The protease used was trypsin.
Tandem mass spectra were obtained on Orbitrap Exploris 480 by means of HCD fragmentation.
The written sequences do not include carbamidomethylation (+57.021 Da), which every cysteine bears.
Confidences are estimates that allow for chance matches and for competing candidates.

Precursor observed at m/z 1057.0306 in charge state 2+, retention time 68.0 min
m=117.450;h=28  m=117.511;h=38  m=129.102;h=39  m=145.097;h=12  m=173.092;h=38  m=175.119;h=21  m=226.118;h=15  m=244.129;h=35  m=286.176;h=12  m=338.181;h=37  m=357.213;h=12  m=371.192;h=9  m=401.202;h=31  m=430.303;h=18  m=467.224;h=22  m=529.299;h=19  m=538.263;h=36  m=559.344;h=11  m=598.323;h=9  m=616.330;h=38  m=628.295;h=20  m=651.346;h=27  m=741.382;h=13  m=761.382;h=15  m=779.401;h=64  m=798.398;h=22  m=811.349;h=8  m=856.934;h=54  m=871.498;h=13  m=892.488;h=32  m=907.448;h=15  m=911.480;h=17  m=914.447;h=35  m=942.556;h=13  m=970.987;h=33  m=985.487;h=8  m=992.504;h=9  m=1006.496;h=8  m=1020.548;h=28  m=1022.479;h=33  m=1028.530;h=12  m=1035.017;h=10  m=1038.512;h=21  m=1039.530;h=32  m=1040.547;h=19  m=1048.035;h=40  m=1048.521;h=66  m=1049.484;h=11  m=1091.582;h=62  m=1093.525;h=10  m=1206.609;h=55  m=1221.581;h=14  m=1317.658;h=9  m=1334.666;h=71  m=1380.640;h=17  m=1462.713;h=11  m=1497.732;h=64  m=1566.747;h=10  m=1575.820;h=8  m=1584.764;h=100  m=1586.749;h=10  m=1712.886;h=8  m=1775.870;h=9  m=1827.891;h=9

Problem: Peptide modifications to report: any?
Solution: The answer is no.

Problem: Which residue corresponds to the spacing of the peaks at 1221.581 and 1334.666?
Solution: A residue mass of 113.084, that of leucine or isoleucine (L/I), matches the observed gap of 113.085.

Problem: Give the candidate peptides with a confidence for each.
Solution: TALDKSYQDAQIQLAEYR (99%)

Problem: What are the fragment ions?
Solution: 145.097 (a2); 173.092 (b2); 175.119 (y1); 244.129 (internal DK); 286.176 (b3); 338.181 (y2); 357.213 (internal LDK); 401.202 (b4); 467.224 (y3); 529.299 (b5); 538.263 (y4); 598.323 (b6-H2O); 616.330 (b6); 651.346 (y5); 761.382 (b7-H2O); 856.934 (y14^2+); 892.488 (y7); 907.448 (b8); 914.447 (y15^2+); 970.987 (y16^2+); 1020.548 (y8); 1022.479 (b9); 1048.035 (parent-H2O^2+); 1048.521 (parent-NH3^2+); 1091.582 (y9); 1093.525 (b10); 1206.609 (y10); 1221.581 (b11); 1334.666 (b12); 1462.713 (b13); 1497.732 (y12); 1566.747 (y13-H2O); 1584.764 (y13); 1775.870 (b16); 1827.891 (y15)

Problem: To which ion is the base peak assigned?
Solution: That peak, m/z 1584.764, is y13: the last 13 residues (SYQDAQIQLAEYR), charge 1+.